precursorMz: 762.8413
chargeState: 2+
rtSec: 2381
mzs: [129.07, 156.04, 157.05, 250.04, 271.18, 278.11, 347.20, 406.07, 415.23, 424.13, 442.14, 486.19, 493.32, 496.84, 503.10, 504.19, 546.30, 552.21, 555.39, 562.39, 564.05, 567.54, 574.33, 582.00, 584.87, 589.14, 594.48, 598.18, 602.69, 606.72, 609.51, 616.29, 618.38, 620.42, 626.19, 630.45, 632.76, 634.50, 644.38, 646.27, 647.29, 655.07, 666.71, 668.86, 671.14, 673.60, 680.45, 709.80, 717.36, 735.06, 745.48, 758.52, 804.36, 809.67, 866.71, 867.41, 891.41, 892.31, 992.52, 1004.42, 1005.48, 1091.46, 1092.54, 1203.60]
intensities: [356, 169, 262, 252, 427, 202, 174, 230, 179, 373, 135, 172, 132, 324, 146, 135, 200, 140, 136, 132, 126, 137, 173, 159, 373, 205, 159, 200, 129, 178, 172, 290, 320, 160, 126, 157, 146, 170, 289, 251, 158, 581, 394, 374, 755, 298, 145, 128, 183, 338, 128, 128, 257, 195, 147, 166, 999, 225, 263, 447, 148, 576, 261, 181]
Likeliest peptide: GVNYSISSAC[+57.0215]ATSAH
Confidence: 99%
Not ruled out: -
Monoisotopic mass: 1523.6675 Da; Precursor error: +0.4 ppm; Matched intensity: 35%; Backbone bonds with an ion: 11 of 14; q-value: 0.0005; Precursor neutral mass: 1523.668 Da; Order not shown by the fragments: G1-V2, T12-A14
Peaks accounted for: a2 129.07, y1 156.04, b2 157.05, b3 271.18, y4 415.23, y5 486.19, a5 493.32, y11++ 546.30, b6-H2O 616.29, y6 646.27, y7 717.36, y8 804.36, y9 891.41, y9 M+1 892.31, y10 1004.42, y10 M+1 1005.48, y11 1091.46, y11 M+1 1092.54

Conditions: enzyme=trypsin. The peptide ions were fragmented by HCD; the mass spectrometer was Orbitrap Fusion. Low-resolution MS/MS; allow 0.5 m/z on fragment masses.